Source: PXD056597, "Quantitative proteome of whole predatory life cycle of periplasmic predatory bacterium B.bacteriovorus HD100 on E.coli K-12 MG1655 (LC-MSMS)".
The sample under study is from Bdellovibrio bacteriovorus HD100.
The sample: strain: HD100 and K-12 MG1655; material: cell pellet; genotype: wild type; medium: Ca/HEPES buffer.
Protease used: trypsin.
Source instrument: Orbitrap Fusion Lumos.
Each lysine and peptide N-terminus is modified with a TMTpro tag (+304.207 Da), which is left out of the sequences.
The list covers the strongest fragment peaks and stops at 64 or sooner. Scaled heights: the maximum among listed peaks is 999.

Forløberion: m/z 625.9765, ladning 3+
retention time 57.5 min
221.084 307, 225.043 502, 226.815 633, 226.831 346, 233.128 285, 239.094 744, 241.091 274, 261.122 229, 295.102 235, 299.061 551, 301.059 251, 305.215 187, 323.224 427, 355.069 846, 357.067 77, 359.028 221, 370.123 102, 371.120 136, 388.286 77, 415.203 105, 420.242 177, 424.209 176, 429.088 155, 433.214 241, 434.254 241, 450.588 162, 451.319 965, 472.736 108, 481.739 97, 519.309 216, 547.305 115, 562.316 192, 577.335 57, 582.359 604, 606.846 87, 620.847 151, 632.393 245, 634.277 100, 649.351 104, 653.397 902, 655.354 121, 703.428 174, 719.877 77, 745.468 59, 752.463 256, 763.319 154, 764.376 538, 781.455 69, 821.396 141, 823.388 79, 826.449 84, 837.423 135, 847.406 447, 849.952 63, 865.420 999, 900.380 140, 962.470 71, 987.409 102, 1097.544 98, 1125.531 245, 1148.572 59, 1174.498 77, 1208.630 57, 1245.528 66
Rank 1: DVLAWSHEDESQR
Match confidence: good
Formula: C74[13C]7H123N21[15N]2O28
Precursor mass error: -0.4 ppm
Intensity explained: 9%
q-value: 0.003
Protein match: histidine kinase (Bd2838, Q6MJE0)
Organism: Bdellovibrio bacteriovorus
Assignments: {"305.215": "cleaved tag", "420.242": "b1+", "519.309": "b2+", "632.393": "b3+", "634.277": "y5+", "703.428": "b4+", "763.319": "y6+", "900.380": "y7+", "987.409": "y8+"}